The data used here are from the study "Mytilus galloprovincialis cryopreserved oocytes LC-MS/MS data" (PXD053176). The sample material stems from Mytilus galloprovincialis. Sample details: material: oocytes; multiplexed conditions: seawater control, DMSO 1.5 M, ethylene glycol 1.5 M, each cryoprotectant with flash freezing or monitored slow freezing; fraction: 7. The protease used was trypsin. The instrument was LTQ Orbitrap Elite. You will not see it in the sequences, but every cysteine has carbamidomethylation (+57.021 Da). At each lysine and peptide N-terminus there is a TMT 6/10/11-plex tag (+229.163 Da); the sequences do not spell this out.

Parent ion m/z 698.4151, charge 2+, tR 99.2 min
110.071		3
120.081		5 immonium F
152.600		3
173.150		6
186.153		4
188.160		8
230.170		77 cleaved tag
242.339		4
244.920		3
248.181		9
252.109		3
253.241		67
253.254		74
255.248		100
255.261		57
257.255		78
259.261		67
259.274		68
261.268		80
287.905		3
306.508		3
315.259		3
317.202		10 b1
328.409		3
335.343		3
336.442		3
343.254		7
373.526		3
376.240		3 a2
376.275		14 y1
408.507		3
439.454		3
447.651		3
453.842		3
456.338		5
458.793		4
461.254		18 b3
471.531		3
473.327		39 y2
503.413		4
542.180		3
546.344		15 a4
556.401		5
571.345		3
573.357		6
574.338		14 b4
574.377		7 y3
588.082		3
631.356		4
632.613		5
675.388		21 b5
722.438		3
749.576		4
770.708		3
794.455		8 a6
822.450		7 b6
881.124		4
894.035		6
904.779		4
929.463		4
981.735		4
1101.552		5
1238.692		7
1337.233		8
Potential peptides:
- SSGITFTPK	probable, 90%
Formula: C58[13C]8H108N12[15N]2O18
Calculated monoisotopic mass: 1394.8175 Da
Matched intensity: 24%
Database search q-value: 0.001
Protein: Nuclease EXOG, mitochondrial (MGAL_10B084576, A0A8B6CIN2)
Residues: 255-263
Residues the ladder does not order: S2-G3